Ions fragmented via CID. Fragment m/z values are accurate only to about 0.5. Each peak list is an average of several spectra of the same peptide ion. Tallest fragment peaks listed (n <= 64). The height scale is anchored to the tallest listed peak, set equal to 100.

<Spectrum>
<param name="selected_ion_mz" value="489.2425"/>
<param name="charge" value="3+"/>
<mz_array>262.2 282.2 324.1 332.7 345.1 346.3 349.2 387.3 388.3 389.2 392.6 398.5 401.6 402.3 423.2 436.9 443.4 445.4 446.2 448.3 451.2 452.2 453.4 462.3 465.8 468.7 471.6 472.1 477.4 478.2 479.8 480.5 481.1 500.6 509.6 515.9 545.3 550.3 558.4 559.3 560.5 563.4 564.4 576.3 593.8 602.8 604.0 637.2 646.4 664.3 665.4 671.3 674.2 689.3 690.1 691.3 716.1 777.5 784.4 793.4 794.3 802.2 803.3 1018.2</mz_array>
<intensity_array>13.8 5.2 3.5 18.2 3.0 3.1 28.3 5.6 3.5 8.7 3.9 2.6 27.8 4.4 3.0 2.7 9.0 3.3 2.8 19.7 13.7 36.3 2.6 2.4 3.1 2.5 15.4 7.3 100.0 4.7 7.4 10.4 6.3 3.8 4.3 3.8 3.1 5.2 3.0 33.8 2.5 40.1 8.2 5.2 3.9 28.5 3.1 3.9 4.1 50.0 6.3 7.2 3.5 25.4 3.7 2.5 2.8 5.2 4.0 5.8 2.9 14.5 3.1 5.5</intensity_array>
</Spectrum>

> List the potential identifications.
QSDSGTLITDVSSR
Match confidence: high, 99%

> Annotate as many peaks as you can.
y2 262.2, y3 349.2, y4 448.3, y5 563.4, y6 664.3, y6^2 332.7, y7 777.5, y7^2 389.2, b6 576.3, b7 689.3, b8^2 401.6, b9^2 452.2, b11^2 559.3, b12^2 602.8, y5-H2O 545.3, b7-H2O 671.3, b8-H2O 784.4, b9-H2O^2 443.4, y5 isotope 564.4, y6 isotope 665.4

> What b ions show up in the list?
b6, b7, b8, b9, b11 and b12.

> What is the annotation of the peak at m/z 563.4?
You are looking at y5 at m/z 563.4, which corresponds to the last 5 residues (DVSSR), charge 1+.